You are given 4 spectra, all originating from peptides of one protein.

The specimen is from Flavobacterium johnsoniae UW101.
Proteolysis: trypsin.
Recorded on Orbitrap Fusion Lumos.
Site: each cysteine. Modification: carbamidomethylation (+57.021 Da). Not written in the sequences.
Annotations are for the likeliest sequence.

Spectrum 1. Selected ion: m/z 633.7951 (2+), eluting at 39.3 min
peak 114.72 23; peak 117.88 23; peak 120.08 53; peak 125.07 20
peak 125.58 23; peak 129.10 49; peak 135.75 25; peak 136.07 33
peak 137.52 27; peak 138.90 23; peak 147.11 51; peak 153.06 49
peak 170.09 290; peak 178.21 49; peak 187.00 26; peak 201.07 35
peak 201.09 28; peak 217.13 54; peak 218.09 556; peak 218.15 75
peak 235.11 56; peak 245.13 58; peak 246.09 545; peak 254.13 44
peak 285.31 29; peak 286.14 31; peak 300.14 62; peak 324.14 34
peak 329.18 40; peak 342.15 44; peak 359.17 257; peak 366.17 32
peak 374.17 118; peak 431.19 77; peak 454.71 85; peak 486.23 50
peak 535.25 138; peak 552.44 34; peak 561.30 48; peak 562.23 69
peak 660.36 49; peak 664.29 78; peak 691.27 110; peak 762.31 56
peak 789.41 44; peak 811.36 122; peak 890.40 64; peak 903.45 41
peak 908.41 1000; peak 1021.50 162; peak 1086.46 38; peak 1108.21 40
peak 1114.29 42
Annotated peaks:
147.11: y1 +K
218.15: y2 +A
535.25: y5 +GME
664.29: y6 +E
811.36: y7 +F
908.41: y8 +P
454.71: y8 2+
1021.50: y9 +I
246.09: b2 +NM
359.17: b3 +I
129.10: y1-H2O
329.18: y3-H2O
324.14: y6-NH3 2+
890.40: y8-H2O
342.15: b3-NH3
218.09: a2
201.09: int. EA
217.13: int. PF-CO
245.13: int. PF
374.17: int. PFE
431.19: int. PFEG
562.23: int. PFEGM
691.27: int. PFEGME
120.08: F immonium
Best match: NMIPFEGMEAK
Estimated probability: 99%

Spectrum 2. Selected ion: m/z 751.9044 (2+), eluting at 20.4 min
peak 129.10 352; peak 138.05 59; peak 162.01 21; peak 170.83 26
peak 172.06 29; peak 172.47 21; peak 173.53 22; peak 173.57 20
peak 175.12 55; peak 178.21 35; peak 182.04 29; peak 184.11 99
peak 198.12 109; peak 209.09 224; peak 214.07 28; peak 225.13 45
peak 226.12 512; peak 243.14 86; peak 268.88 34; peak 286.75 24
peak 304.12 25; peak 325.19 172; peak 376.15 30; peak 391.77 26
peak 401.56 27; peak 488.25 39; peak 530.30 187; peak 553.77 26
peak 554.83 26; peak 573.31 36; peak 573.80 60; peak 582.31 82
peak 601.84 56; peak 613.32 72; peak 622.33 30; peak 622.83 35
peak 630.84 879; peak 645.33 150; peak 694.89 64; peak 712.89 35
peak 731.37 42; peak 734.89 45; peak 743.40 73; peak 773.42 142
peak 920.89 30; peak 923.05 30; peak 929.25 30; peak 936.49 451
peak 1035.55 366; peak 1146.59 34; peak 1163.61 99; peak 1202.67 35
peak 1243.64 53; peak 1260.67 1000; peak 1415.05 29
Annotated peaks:
175.12: y1 +R
530.30: y4 +QNL
645.33: y5 +D
773.42: y6 +K
936.49: y7 +Y
1035.55: y8 +V
1163.61: y9 +Q
582.31: y9 2+
1260.67: y10 +P
630.84: y10 2+
694.89: y11 2+ +K
243.14: b2 +NK
1146.59: y9-NH3
573.31: y9-H2O 2+
573.80: y9-NH3 2+
1243.64: y10-NH3
225.13: b2-H2O
226.12: b2-NH3
743.40: precursor-NH3 2+
325.19: int. PQV
488.25: int. PQVY
731.37: int. PQVYKD
Best match: NKPQVYKDQNLR
Estimated probability: 99%

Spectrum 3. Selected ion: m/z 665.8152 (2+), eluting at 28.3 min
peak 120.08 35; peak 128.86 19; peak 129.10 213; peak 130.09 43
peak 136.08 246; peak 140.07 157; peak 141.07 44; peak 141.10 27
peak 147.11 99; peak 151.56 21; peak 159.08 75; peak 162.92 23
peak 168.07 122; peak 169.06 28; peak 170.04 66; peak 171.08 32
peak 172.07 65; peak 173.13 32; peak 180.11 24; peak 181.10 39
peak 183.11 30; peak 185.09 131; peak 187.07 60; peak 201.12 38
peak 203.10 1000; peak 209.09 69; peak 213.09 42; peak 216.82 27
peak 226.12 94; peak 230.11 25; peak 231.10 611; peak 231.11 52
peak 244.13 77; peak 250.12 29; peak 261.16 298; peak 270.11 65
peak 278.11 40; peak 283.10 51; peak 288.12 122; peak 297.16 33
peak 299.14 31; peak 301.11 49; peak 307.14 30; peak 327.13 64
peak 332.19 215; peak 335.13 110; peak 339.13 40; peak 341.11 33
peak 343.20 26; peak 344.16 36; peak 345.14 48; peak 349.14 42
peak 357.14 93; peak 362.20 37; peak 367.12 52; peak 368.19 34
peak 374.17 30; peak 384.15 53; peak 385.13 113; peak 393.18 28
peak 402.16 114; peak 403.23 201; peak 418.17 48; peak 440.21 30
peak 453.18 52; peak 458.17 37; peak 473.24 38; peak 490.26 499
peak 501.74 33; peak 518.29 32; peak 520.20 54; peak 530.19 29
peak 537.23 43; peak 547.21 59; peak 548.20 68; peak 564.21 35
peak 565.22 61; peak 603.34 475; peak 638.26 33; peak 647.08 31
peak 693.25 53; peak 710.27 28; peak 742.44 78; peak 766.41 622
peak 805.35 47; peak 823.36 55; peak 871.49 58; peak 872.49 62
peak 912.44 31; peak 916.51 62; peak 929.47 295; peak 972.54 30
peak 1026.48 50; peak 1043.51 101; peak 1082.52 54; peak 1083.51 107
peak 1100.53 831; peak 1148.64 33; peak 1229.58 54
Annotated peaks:
147.11: y1 +K
261.16: y2 +N
332.19: y3 +A
403.23: y4 +A
490.26: y5 +S
603.34: y6 +L
766.41: y7 +Y
929.47: y8 +Y
1043.51: y9 +N
1100.53: y10 +G
1229.58: y11 +E
231.10: b2 +TE
288.12: b3 +G
402.16: b4 +N
565.22: b5 +Y
129.10: y1-H2O
130.09: y1-NH3
244.13: y2-NH3
473.24: y5-NH3
912.44: y8-NH3
1026.48: y9-NH3
1082.52: y10-H2O
1083.51: y10-NH3
213.09: b2-H2O
270.11: b3-H2O
384.15: b4-H2O
385.13: b4-NH3
547.21: b5-H2O
548.20: b5-NH3
710.27: b6-H2O
823.36: b7-H2O
203.10: a2
374.17: a4
537.23: a5
141.07: int. SA-H2O
159.08: int. SA
169.06: int. EG-H2O
172.07: int. GN
173.13: int. LS-CO
183.11: int. LS-H2O
187.07: int. EG
201.12: int. LS
230.11: int. SAA
250.12: int. NY-CO
278.11: int. NY
283.10: int. EGN-H2O
299.14: int. YY-CO
301.11: int. EGN
327.13: int. YY
335.13: int. GNY
343.20: int. LSAA
344.16: int. SAAN
440.21: int. YYL
136.08: Y immonium
Best match: TEGNYYLSAANK
Estimated probability: 99%

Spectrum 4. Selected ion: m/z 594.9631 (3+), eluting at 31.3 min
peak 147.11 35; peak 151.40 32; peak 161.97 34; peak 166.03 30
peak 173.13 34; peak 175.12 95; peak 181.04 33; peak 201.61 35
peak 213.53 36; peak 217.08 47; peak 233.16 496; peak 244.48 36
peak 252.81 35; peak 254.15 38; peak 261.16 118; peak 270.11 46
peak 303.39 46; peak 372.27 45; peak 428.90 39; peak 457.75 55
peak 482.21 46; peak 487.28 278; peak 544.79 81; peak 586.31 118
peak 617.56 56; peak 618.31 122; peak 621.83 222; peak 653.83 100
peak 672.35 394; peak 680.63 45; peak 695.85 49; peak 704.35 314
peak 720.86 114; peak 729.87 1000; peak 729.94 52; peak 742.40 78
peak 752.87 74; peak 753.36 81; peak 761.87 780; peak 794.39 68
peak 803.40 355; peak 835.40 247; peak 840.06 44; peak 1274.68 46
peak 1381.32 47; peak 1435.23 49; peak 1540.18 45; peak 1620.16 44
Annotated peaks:
175.12: y1 +R
487.28: y9 2+
544.79: y10 2+ +D
618.31: y11 2+ +M[+15.9949]
653.83: y12 2+ +A
704.35: y13 2+ +T
761.87: y14 2+ +D
835.40: y15 2+ +F
261.16: b2 +LF
742.40: y7-NH3
586.31: y11-CH4SO 2+
621.83: y12-CH4SO 2+
672.35: y13-CH4SO 2+
729.87: y14-CH4SO 2+
752.87: y14-H2O 2+
753.36: y14-NH3 2+
803.40: y15-CH4SO 2+
233.16: a2
217.08: int. DT
Best match: LFDTAM[+15.9949]DTISQGGVRR
Estimated probability: 99%

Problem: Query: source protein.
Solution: Ribonucleoside-diphosphate reductase, alpha chain (Fjoh_4065, A5FCJ4).

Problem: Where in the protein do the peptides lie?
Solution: LFDTAMDTISQGGVRR (154-169), NKPQVYKDQNLR (248-259), TEGNYYLSAANK (318-329), NMIPFEGMEAK (351-361).

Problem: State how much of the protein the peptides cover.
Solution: 51 of 565 amino acid residues (9%).